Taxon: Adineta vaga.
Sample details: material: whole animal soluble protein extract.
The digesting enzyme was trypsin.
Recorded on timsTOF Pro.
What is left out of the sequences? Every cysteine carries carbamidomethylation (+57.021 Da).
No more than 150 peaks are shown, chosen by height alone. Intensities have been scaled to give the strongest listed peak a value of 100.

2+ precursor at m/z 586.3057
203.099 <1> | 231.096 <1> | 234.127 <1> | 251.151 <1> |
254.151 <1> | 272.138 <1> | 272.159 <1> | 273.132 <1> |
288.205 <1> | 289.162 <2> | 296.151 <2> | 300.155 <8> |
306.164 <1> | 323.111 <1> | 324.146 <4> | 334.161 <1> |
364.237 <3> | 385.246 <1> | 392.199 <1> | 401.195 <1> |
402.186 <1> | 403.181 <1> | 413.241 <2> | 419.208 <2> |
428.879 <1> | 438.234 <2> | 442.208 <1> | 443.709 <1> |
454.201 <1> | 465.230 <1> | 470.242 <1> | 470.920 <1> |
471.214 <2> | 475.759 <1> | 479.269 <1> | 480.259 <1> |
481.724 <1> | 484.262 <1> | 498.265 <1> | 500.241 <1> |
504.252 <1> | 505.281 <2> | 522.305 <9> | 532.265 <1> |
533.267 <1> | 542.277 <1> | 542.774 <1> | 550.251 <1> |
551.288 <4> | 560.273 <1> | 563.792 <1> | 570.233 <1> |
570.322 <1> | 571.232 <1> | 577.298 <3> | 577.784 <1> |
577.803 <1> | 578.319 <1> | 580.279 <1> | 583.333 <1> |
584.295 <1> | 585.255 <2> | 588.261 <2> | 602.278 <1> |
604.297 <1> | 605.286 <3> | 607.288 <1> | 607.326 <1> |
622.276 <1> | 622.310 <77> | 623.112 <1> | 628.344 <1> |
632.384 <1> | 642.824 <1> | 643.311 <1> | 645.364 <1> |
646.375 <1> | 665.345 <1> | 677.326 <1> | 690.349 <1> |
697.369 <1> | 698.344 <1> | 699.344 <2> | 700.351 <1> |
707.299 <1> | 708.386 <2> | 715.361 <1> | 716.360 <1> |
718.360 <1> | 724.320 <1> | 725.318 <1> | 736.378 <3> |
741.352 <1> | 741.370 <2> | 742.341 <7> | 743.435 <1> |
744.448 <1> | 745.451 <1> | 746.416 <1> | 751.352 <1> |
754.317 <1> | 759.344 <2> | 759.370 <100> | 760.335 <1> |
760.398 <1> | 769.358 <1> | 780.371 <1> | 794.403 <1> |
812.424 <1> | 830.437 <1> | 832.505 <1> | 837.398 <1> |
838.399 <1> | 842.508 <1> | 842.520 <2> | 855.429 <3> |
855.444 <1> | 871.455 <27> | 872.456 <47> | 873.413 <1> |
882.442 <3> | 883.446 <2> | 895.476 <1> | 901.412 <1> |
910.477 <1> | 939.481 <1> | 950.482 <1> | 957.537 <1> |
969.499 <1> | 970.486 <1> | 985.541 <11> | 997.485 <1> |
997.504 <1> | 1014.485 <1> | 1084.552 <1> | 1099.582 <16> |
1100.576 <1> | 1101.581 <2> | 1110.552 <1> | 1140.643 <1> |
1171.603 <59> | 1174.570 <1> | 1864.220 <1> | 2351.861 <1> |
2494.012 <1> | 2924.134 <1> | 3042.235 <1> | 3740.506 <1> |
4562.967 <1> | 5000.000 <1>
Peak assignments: 251.15 internal-LH, 272.14 y2-NH3, 272.16 a3, 289.16 y2, 296.15 internal-HW-CO, 300.16 b3, 324.15 internal-HW, 364.24 internal-ILH, 385.25 a4, 413.24 b4, 419.21 y3-NH3, 471.21 internal-HWF, 542.28 y8-NH3++, 577.30 p-H2O++, 577.80 p-H2O++ 13C, 584.30 internal-LHWF, 585.26 internal-HWFN, 604.30 y4-H2O, 605.29 y4-NH3, 622.31 y4, 708.39 a6, 736.38 b6, 742.34 y5-NH3, 759.37 y5, 855.43 y6-NH3, 872.46 y6, 969.50 a8, 985.54 y7, 997.49 b8, 1171.60 p
Leading candidate: ADILHWFNR (0.99)
Modifications: none
Chemical formula: C55H78N16O13
Theoretical neutral mass: 1170.5934 Da
Cleavages seen: 7 of 8